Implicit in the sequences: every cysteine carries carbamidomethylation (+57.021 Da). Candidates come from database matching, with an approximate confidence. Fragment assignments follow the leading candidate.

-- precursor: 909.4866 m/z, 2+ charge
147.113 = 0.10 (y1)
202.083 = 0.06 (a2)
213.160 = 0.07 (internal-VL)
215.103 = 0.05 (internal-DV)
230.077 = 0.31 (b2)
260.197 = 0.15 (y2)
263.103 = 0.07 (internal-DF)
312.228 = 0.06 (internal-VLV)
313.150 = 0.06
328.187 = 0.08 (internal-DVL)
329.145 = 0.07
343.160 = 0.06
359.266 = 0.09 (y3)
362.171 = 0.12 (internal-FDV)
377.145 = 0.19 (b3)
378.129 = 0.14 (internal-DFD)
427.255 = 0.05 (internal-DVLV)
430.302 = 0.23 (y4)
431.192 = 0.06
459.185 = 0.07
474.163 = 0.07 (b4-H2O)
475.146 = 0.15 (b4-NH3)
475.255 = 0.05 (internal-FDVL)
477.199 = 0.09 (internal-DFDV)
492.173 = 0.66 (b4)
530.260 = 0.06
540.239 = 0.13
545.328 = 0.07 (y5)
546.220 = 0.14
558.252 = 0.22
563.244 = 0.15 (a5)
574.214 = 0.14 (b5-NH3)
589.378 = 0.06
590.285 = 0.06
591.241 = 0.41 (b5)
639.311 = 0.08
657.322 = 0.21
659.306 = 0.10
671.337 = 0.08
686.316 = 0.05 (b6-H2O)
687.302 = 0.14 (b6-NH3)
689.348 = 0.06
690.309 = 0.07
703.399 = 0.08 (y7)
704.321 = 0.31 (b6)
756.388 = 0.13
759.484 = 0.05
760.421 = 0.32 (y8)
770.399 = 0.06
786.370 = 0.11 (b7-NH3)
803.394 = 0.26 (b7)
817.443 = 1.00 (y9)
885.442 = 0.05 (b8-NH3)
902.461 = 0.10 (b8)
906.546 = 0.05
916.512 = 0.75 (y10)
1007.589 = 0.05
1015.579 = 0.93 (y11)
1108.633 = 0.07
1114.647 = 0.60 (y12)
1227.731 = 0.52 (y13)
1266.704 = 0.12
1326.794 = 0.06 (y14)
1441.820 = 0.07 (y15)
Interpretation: NDFDVLVVVGGGTDAVIK (99%)
Mods: none; Chemical formula: C81H132N20O27; Calculated monoisotopic mass: 1816.9571 Da; Mass error: +0.9 ppm; Cleavages seen: 15 of 17; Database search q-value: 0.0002; Observed mass: 1816.959 Da; Termini: one end was not made by the enzyme; Stretches of unproven order: N1-D2, G12-T13

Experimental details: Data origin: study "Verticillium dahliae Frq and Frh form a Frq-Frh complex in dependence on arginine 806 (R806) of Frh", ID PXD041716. The origin of the sample is Verticillium dahliae JR2. Sample details: strain: JR2; material: mycelium; medium: simulated xylem medium; time: 2 days; extract: GFP pull-down eluate. Enzymatic digestion was performed using trypsin. The instrument used was Q Exactive HF. Multiply charged fragments may be listed at their singly charged m/z, since the data were charge-deconvoluted.